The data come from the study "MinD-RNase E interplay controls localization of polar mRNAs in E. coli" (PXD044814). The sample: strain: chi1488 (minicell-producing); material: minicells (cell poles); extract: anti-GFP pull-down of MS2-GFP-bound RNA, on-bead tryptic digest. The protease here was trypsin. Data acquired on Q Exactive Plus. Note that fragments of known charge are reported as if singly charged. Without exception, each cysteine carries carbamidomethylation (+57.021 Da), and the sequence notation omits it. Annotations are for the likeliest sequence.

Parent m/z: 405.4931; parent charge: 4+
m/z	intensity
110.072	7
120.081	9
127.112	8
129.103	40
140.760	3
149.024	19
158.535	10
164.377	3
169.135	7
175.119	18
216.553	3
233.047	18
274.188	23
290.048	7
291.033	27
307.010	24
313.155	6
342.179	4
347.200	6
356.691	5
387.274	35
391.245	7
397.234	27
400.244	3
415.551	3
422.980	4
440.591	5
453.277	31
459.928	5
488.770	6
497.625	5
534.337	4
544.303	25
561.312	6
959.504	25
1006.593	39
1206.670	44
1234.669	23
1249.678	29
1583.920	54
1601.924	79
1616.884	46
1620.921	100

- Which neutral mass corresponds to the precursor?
  1617.943 Da, calculated as (m/z − 1.00728) × 4.

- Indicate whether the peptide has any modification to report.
  No, none to report.

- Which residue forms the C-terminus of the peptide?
  R (arginine).

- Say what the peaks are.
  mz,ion
175.119,y1 +R
347.200,y5^2
453.277,y7^2 +IV
1006.593,y8 +T
561.312,y9^2 +D
1249.678,y10 +Q
459.928,y11^3 +K
497.625,y12^3 +I
110.072,immonium H

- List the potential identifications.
  KIKQDTIVHRPQR (prob. 99%)

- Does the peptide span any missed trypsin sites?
  2, on the C-terminal side of K1 and K3.

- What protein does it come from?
  Ribosome rescue factor SmrB (smrB, Q8X5C4), residues 24 to 36.